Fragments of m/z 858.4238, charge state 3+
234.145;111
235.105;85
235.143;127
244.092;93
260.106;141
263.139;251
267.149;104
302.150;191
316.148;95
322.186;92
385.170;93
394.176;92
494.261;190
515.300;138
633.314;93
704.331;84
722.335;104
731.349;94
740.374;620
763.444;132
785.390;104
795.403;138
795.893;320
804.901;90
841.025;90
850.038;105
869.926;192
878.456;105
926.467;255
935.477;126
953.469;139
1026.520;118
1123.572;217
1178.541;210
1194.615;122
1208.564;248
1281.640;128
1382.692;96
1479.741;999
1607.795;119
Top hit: ATFSDSLLMQPTSAGSTDRLPYSK
Chance of being right: 99%
Chemical formula: C111H177N29O39S | Monoisotopic mass: 2572.2479 Da | Bond coverage: 12 of 23 | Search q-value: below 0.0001 | Protein match: Microtubule-associated protein (MAP2, F6Y370) | Protein positions: 202-225 | Observed mass: 2572.250 Da
Assignments:
y2 234.145
y4 494.261
y6 763.444
y10 1123.572
y11 1194.615
y12 1281.640
y13 1382.692
y14 1479.741
y14++ 740.374
y15 1607.795
y16++ 869.926
y17++ 926.467
y19++ 1026.520
b7 722.335
y15-H2O++ 795.403
y15-NH3++ 795.893
b3-H2O 302.150
b7-H2O 704.331
int. FS 235.105
int. MQ 260.106
int. DSL 316.148

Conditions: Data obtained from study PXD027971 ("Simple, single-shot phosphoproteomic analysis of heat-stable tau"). The study covers Macaca mulatta and Rattus norvegicus. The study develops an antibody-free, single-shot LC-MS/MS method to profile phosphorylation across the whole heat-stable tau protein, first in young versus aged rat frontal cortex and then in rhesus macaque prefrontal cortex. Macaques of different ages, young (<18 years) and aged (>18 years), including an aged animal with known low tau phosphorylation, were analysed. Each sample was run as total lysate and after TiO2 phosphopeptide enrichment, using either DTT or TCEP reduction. Sample details: material: dorsolateral prefrontal cortex; time: 25.3 years of age; age group: aged; extract: heat-stable fraction, total lysate (unenriched). The enzyme used for digestion was trypsin. Spectrometer: Q Exactive.